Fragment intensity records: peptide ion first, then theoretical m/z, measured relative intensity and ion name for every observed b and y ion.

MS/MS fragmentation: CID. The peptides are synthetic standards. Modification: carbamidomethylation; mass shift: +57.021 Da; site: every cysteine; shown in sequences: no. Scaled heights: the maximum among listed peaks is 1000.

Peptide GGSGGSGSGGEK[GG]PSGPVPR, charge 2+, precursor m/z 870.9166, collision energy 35
[272.172, 80] "y2"
[468.293, 40] "y4"
[525.314, 90] "y5"
[612.346, 40] "y6"
[661.254, 20] "b10"
[669.842, 40] "y13++"
[709.399, 1000] "y7"
[713.358, 60] "y14++"
[741.868, 50] "y15++"
[770.379, 100] "y16++"
[790.296, 40] "b11"
[813.895, 250] "y17++"
[842.406, 30] "y18++"
[951.537, 210] "y8"
[1032.434, 430] "b12"
[1080.580, 50] "y9"
[1129.487, 10] "b13"
[1137.601, 100] "y10"
[1194.623, 150] "y11"
[1216.519, 40] "b14"
[1273.540, 30] "b15"
[1281.655, 60] "y12"
[1338.676, 70] "y13"
[1425.708, 10] "y14"
[1469.661, 140] "b17"

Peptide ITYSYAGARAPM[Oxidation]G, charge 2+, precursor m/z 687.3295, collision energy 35
[215.139, 20] "b2"
[223.075, 40] "y2"
[320.127, 530] "y3"
[378.202, 10] "b3"
[391.165, 330] "y4"
[455.216, 30] "y9++"
[465.234, 60] "b4"
[498.732, 40] "y10++"
[527.769, 10] "b10++"
[547.266, 480] "y5"
[576.296, 30] "b11++"
[580.264, 400] "y11++"
[618.303, 270] "y6"
[628.298, 140] "b5"
[630.788, 50] "y12++"
[649.814, 270] "b12++"
[675.324, 810] "y7"
[699.335, 90] "b6"
[746.361, 1000] "y8"
[756.356, 50] "b7"
[827.393, 120] "b8"
[909.425, 300] "y9"
[983.495, 600] "b9"
[996.457, 240] "y10"
[1054.532, 990] "b10"
[1159.520, 130] "y11"

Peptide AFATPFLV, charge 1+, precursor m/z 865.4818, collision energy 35
[391.198, 30] "b4"
[475.292, 1000] "y4"
[488.250, 10] "b5"
[576.339, 210] "y5"
[635.319, 110] "b6"
[647.376, 130] "y6"
[748.403, 740] "b7"

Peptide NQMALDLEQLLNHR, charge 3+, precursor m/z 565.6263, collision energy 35
[243.109, 80] "b2"
[374.149, 30] "b3"
[445.186, 10] "b4"
[511.791, 20] "y8++"
[625.846, 140] "y10++"
[661.365, 350] "y11++"
[726.885, 1000] "y12++"
[790.914, 20] "y13++"

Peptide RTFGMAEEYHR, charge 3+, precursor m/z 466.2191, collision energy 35
[156.593, 40] "y2++"
[175.119, 180] "y1"
[238.124, 140] "y3++"
[258.156, 20] "b2"
[297.147, 20] "b5++"
[302.646, 100] "y4++"
[312.178, 300] "y2"
[332.665, 120] "b6++"
[367.167, 170] "y5++"
[397.187, 50] "b7++"
[402.685, 350] "y6++"
[405.224, 50] "b3"
[462.246, 160] "b4"
[475.241, 700] "y3"
[496.716, 20] "y8++"
[543.240, 20] "b9++"
[570.251, 20] "y9++"
[593.286, 1000] "b5"
[604.284, 740] "y4"
[611.769, 210] "b10++"
[620.774, 120] "y10++"
[664.324, 650] "b6"
[733.326, 450] "y5"
[793.366, 310] "b7"
[804.363, 190] "y6"
[922.409, 170] "b8"
[1085.472, 60] "b9"

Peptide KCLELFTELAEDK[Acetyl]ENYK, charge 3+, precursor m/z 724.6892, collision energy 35
[212.613, 10] "y3++"
[277.134, 10] "y4++"
[310.176, 200] "y2"
[322.675, 20] "b5++"
[362.187, 20] "y5++"
[396.210, 20] "b6++"
[402.217, 40] "b3"
[419.701, 70] "y6++"
[424.219, 410] "y3"
[446.733, 50] "b7++"
[484.222, 110] "y7++"
[511.255, 220] "b8++"
[519.741, 210] "y8++"
[531.260, 110] "b4"
[553.262, 670] "y4"
[567.797, 440] "b9++"
[576.283, 170] "y9++"
[603.315, 850] "b10++"
[640.804, 130] "y10++"
[644.344, 190] "b5"
[667.837, 630] "b11++"
[691.328, 130] "y11++"
[764.862, 60] "y12++"
[791.412, 280] "b6"
[810.403, 590] "b13++"
[821.404, 130] "y13++"
[838.394, 520] "y6"
[874.924, 380] "b14++"
[885.925, 50] "y14++"
[892.460, 140] "b7"
[931.946, 780] "b15++"
[967.437, 960] "y7"
[1013.477, 1000] "b16++"
[1021.502, 550] "b8"
[1022.483, 280] "y16++"
[1038.474, 460] "y8"
[1134.586, 300] "b9"
[1151.558, 60] "y9"
[1205.623, 100] "b10"
[1280.600, 20] "y10"
[1334.666, 10] "b11"

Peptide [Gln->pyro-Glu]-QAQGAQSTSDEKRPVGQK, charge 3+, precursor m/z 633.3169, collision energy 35
[183.076, 10] "b2"
[311.135, 250] "b3"
[332.193, 10] "y3"
[342.711, 20] "y6++"
[368.156, 440] "b4"
[406.759, 70] "y7++"
[439.194, 180] "b5"
[471.280, 130] "y8++"
[528.314, 50] "y5"
[567.252, 620] "b6"
[572.309, 240] "y10++"
[622.833, 180] "y11++"
[654.284, 30] "b7"
[666.349, 430] "y12++"
[684.415, 10] "y6"
[685.818, 20] "b13++"
[730.379, 790] "y13++"
[765.897, 300] "y14++"
[794.408, 1000] "y15++"
[812.510, 10] "y7"
[858.437, 10] "y16++"
[876.419, 50] "b17++"
[941.553, 20] "y8"

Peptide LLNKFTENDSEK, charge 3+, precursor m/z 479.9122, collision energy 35
[227.175, 100] "b2"
[296.632, 30] "y5++"
[308.694, 10] "b5++"
[359.218, 40] "b6++"
[361.154, 20] "y6++"
[363.187, 50] "y3"
[411.677, 60] "y7++"
[423.740, 50] "b7++"
[469.313, 50] "b4"
[485.212, 10] "y8++"
[538.275, 20] "b9++"
[592.257, 210] "y5"
[606.281, 1000] "y10++"
[616.382, 40] "b5"
[646.312, 20] "b11++"
[662.823, 190] "y11++"
[717.429, 30] "b6"
[721.300, 80] "y6"
[822.348, 30] "y7"
[846.472, 20] "b7"

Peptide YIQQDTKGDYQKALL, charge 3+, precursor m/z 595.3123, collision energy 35
[277.155, 80] "b2"
[368.224, 10] "y6++"
[405.213, 40] "b3"
[444.318, 20] "y4"
[518.295, 20] "y9++"
[525.249, 40] "b9++"
[533.272, 30] "b4"
[568.819, 160] "y10++"
[572.377, 20] "y5"
[626.333, 80] "y11++"
[648.299, 50] "b5"
[670.810, 30] "b11++"
[690.362, 260] "y12++"
[734.857, 20] "b12++"
[735.440, 40] "y6"
[749.346, 20] "b6"
[754.391, 1000] "y13++"
[770.376, 50] "b13++"
[810.933, 60] "y14++"
[826.918, 330] "b14++"
[907.488, 20] "y8"

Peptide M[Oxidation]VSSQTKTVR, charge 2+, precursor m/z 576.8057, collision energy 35
[175.119, 250] "y1"
[247.111, 333] "b2"
[274.187, 83] "y2"
[334.143, 250] "b3"
[375.235, 417] "y3"
[421.175, 83] "b4"
[453.754, 750] "y8++"
[503.330, 500] "y4"
[549.234, 333] "b5"
[604.378, 417] "y5"
[732.436, 167] "y6"
[778.376, 167] "b7"
[819.468, 500] "y7"
[906.500, 1000] "y8"
[978.492, 167] "b9"

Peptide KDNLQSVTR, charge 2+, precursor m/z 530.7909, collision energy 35
[175.119, 62] "y1"
[244.129, 92] "b2"
[276.167, 108] "y2"
[358.172, 31] "b3"
[375.235, 77] "y3"
[409.230, 31] "y7++"
[443.735, 46] "b8++"
[462.267, 477] "y4"
[471.256, 77] "b4"
[590.326, 631] "y5"
[599.315, 46] "b5"
[686.347, 15] "b6"
[703.410, 246] "y6"
[785.415, 62] "b7"
[817.453, 569] "y7"
[886.463, 62] "b8"
[932.480, 1000] "y8"

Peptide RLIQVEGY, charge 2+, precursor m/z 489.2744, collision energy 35
[182.081, 440] "y1"
[239.103, 580] "y2"
[270.192, 30] "b2"
[305.705, 10] "b5++"
[368.145, 260] "y3"
[370.227, 50] "b6++"
[383.277, 190] "b3"
[398.737, 270] "b7++"
[467.214, 320] "y4"
[511.335, 300] "b4"
[595.272, 160] "y5"
[610.404, 580] "b5"
[708.356, 30] "y6"
[739.446, 1000] "b6"
[796.468, 620] "b7"